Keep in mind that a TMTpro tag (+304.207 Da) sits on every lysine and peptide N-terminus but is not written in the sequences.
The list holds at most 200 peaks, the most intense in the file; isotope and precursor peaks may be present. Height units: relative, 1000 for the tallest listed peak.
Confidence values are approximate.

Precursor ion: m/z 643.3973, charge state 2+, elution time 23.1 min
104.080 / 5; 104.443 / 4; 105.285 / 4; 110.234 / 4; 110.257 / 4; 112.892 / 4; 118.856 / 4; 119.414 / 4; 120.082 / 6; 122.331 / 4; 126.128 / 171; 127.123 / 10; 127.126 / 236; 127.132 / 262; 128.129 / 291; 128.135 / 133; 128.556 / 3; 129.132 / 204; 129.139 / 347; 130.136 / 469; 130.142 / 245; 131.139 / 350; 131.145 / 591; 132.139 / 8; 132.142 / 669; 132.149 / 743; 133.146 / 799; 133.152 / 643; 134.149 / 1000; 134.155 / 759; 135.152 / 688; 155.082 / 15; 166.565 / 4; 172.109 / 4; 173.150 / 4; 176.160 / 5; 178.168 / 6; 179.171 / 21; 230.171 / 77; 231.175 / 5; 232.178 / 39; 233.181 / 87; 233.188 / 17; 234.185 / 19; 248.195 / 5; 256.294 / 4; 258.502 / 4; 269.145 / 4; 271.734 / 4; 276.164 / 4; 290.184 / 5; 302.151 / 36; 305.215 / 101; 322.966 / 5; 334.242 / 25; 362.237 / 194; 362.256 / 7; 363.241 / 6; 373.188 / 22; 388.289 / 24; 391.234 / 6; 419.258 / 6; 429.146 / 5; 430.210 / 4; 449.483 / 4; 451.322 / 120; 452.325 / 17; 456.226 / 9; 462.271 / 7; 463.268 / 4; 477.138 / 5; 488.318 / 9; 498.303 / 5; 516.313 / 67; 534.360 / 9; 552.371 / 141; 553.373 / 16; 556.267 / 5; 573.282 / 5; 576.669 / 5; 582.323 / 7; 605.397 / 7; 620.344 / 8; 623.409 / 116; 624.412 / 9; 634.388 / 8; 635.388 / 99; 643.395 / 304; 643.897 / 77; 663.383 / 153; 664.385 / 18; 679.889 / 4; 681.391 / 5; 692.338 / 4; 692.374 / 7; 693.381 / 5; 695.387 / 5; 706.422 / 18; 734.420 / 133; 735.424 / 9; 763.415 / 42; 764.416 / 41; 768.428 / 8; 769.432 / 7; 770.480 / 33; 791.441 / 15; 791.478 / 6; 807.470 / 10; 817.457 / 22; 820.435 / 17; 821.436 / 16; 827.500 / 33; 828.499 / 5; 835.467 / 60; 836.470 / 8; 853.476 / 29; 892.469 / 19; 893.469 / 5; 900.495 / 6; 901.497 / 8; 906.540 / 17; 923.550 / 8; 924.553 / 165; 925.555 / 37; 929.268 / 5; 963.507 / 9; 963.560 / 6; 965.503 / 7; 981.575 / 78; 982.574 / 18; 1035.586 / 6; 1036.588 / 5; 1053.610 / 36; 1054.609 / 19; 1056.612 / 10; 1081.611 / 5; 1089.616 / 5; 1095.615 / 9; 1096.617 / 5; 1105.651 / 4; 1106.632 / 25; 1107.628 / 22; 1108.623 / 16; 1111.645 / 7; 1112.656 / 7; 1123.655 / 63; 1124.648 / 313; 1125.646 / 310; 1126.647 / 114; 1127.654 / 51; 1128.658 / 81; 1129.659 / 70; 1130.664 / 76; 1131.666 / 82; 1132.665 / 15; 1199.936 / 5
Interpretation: GPGFATK (99%)
PTMs: only the fixed ones
Molecular formula: C47[13C]14H98N10[15N]4O15
Monoisotopic mass: 1284.7687 Da
Error: +8.8 ppm
Matched intensity: 83%
Cleavages seen: 6 of 6
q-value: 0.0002
Organism: Mus musculus
Neutral mass: 1284.780 Da
Matched peaks:
- y1, 451.322
- y2, 552.371
- y3, 623.409
- y4, 770.480
- y5, 827.500
- y6, 924.553
- b1, 362.237
- b3, 516.313
- b4, 663.383
- b5, 734.420
- b6, 835.467
- y2-H2O, 534.360
- y3-H2O, 605.397
- y6-H2O, 906.540
- b3-H2O, 498.303
- b6-H2O, 817.457
- a1, 334.242
- a3, 488.318
- a4, 635.388
- a5, 706.422
- a6, 807.470
- precursor-H2O²⁺, 634.388
- precursor²⁺, 643.395
- int PG, 155.082
- int PGF, 302.151
- int PGFA, 373.188
- F immonium, 120.082
- intact tag, 305.215
- tag reporter, 126.128
- tag reporter, 127.123
- tag reporter, 127.126
- tag reporter, 127.132
- tag reporter, 128.129
- tag reporter, 128.135
- tag reporter, 129.132
- tag reporter, 129.139
- tag reporter, 130.136
- tag reporter, 130.142
- tag reporter, 131.139
- tag reporter, 131.145
- tag reporter, 132.139
- tag reporter, 132.142
- tag reporter, 132.149
- tag reporter, 133.146
- tag reporter, 133.152
- tag reporter, 134.149
- tag reporter, 134.155
- tag reporter, 135.152
- b1 iso1, 363.241
- y1 iso1, 452.325
- y2 iso1, 553.373
- y3 iso1, 624.412
- precursor²⁺ iso1, 643.897
- b4 iso1, 664.385
- b5 iso1, 735.424
- y5 iso1, 828.499
- b6 iso1, 836.470
- y6 iso1, 925.555

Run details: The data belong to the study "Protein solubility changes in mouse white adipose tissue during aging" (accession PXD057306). Source species: Mus musculus. The study examines how protein solubility (the insoluble proteome) changes in mouse white adipose tissue with aging. Soluble and insoluble tissue fractions were labeled with 18-plex TMT, pooled into one mix, and analyzed as a series of basic pH reverse phase fractions. Experimental condition: run type: fraction series; material: white adipose tissue; fraction: basic pH reverse phase fraction 34. Cleavage enzyme: trypsin. Setup: Q Exactive HF, HCD.